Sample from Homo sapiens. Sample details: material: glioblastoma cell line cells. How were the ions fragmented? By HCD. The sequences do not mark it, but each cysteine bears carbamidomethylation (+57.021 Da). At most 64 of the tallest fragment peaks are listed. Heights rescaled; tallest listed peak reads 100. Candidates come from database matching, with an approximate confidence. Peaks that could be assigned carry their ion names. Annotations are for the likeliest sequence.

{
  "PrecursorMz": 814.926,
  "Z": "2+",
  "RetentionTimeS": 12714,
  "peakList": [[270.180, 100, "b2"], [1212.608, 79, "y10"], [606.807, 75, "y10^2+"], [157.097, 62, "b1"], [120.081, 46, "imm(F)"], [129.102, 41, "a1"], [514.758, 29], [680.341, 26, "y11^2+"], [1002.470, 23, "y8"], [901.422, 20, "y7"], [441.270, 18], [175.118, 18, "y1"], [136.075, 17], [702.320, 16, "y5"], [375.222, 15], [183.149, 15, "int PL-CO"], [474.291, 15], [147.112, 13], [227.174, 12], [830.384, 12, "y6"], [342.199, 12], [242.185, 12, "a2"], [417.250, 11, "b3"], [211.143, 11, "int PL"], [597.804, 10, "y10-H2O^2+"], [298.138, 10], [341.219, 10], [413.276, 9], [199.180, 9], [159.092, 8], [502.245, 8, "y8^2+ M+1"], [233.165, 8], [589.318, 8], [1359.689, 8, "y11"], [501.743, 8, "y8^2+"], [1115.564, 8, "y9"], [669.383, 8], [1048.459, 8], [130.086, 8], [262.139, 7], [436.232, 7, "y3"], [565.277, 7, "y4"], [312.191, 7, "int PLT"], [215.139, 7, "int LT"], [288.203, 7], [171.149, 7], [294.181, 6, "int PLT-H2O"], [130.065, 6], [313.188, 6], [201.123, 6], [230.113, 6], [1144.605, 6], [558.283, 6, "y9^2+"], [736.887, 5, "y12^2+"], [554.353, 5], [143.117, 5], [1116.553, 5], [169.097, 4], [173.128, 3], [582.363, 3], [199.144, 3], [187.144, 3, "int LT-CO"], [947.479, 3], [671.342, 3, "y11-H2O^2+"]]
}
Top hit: [Carbamyl]-LLFPLTAQHENFR
Confidence: 0.99
Mods: carbamylation on the N-terminus
Elemental formula: C75H113N21O20
Calculated mass: 1627.8471 Da
Bond coverage: 11 of 12
Protein match: Ubiquitin carboxyl-terminal hydrolase isozyme L1 (UCHL1, P09936)
Protein's organism: Homo sapiens
Measured neutral mass: 1627.837 Da
Order not shown by the fragments: N11-F12